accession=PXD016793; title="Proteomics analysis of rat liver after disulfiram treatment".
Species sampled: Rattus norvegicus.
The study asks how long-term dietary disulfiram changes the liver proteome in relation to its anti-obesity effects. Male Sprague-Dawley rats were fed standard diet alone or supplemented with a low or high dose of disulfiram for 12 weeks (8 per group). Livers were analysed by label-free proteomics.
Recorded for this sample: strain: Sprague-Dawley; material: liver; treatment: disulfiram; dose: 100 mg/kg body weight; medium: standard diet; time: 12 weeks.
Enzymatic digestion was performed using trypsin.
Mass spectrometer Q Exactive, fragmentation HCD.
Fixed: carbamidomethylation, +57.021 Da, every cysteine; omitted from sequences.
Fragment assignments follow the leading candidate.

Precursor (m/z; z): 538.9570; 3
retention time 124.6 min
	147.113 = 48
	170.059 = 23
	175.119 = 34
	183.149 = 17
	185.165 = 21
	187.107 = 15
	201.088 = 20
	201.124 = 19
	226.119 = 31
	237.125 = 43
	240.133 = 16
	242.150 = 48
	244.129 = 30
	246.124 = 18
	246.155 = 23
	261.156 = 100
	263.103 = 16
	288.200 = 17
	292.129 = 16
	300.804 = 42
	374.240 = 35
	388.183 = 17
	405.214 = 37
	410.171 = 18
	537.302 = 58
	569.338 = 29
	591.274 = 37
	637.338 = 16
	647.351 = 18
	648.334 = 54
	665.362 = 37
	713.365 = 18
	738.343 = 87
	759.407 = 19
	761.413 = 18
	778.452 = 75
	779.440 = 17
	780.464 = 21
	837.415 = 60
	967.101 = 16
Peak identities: 147.113: y1 +K, 261.156: y2 +N, 374.240: y3 +L, 537.302: y4 +Y, 665.362: y5 +Q, 778.452: y6 +L, 201.088: b2 +AE, 591.274: b5 +KFD, 738.343: b6 +F, 837.415: b7 +V, 244.129: y2-NH3, 648.334: y5-NH3, 761.413: y6-NH3, 242.150: int LQ, 263.103: int FD, 292.129: int QY, 405.214: int EKF, 410.171: int FDF
Candidates:
  AEKFDFVLQYLNK (high, 99%)
Molecular formula: C77H115N17O21
Monoisotopic mass: 1613.8453 Da
Mass error: +2.4 ppm
Explained intensity: 62%
Observed mass: 1613.849 Da
Residues whose order the peaks leave open: A1-E2, K3-D5